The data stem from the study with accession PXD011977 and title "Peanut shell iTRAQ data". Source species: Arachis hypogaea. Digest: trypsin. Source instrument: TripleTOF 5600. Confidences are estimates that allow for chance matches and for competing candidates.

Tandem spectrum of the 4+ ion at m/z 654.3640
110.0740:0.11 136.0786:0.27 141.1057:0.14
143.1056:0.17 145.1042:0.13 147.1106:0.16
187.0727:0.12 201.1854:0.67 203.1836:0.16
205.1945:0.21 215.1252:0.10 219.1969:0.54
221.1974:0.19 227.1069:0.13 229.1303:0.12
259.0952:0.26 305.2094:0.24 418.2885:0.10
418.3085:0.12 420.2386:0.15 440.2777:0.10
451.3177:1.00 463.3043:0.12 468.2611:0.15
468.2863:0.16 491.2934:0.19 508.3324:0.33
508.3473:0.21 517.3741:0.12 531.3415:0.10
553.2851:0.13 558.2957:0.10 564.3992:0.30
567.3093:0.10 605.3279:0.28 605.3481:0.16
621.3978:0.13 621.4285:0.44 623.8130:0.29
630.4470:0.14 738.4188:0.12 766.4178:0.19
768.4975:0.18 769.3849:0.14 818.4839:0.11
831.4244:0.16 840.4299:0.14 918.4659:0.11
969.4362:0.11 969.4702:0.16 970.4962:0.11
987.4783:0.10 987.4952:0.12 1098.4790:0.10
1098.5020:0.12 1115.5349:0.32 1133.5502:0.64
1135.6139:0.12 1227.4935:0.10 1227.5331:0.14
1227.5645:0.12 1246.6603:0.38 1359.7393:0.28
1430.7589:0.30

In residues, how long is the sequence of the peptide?
The peptide has 18 residues.

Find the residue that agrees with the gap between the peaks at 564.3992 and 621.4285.
The interval measures 57.0293 and matches glycine (G), residue mass 57.0215.

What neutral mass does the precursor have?
That works out to 2613.427 Da: (m/z − 1.00728) × 4.

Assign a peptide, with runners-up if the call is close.
[+304.2054]-YHPESSQLLAMGEVFGIK[+304.2054] (prob. 99%)

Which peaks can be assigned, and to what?
y_1: 451.3177
b_7: 1133.5502
y_3: 621.4285
b_8: 1246.6603
b_7-H2O: 1115.5349
b_10: 1430.7589
y_2: 564.3992
b_8++: 623.8130
b_2: 605.3279
b_9: 1359.7393
Imm-Y: 136.0786
y_4: 768.4975
b_4: 831.4244
int GE: 187.0727
Imm-H: 110.0740
b_5: 918.4659
b_6-H2O: 987.4783
a_1: 440.2777